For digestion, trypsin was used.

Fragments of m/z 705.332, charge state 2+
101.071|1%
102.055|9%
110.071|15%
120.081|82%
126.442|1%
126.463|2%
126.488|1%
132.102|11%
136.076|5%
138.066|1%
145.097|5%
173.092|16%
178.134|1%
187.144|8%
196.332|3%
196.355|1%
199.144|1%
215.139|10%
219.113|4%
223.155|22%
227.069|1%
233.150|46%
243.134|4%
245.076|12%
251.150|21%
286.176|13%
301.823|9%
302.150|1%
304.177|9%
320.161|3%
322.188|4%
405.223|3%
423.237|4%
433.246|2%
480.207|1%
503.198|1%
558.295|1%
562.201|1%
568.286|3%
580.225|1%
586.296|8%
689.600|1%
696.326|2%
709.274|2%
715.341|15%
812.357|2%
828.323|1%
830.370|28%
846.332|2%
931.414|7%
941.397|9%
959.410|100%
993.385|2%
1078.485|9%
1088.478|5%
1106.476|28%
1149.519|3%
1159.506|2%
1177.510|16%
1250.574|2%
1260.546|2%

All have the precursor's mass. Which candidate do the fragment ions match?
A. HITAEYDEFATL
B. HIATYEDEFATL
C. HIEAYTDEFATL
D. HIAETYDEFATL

B
Matched b and y ions stand at 11 for A, 14 for B, 10 for C and 12 for D.

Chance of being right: 99%
Fragment assignments: Imm-E at 102.06, Imm-H at 110.07, Imm-F at 120.08, y1 at 132.10, Imm-Y at 136.08, int(AT-CO) at 145.10, int(AT) at 173.09, y2-H2O at 215.14, int(FA) at 219.11, a2 at 223.16, y2 at 233.15, int(ED) at 245.08, b2 at 251.15, y3-H2O at 286.18, int(FAT-H2O) at 302.15, b3-H2O at 304.18, int(FAT) at 320.16, b3 at 322.19, b4-H2O at 405.22, b4 at 423.24, y4-H2O at 433.25, b8^2 at 480.21, b5-H2O at 568.29, b5 at 586.30, p-H2O^2 at 696.33, b6 at 715.34, b7-H2O at 812.36, b7 at 830.37, a8 at 931.41, b8-H2O at 941.40, b8 at 959.41, a9 at 1078.49, y9 at 1088.48, b9 at 1106.48, a10 at 1149.52, y10 at 1159.51, b10 at 1177.51, b11-H2O at 1260.55